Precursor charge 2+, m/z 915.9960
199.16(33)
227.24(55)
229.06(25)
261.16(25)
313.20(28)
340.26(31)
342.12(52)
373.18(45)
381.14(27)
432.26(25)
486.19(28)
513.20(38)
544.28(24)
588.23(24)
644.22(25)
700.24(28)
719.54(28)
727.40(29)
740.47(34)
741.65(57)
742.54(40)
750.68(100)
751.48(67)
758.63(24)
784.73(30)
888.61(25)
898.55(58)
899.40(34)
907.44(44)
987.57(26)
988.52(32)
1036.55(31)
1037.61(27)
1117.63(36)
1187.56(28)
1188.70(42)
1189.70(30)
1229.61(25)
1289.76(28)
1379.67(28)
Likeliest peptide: LLLLDNIDYNGLTPEK (85%)
Mods: none
Molecular formula: C83H135N19O27
Monoisotopic mass: 1829.9775 Da
Precursor mass error: -0.0 ppm
Backbone bonds with an ion: 6 of 15
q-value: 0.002
Fragment assignments: 227.24 b2 | 373.18 y3 | 907.44 p-H2O^2 | 199.16 a2 | 340.26 b3 | 1036.55 y9 | 1187.56 b10 | 644.22 y6 | 758.63 y7

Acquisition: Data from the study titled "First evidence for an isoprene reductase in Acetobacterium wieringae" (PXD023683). Sample details: organism: enrichment culture (Acetobacterium wieringae and Comamonas sp.); material: cells; medium: H2/bicarbonate minimal medium; treatment: no isoprene; time: 10 days. Digestion was done with trypsin. Mass spectrometer Orbitrap Fusion Lumos, fragmentation HCD. Fragment tolerance: 0.5 m/z.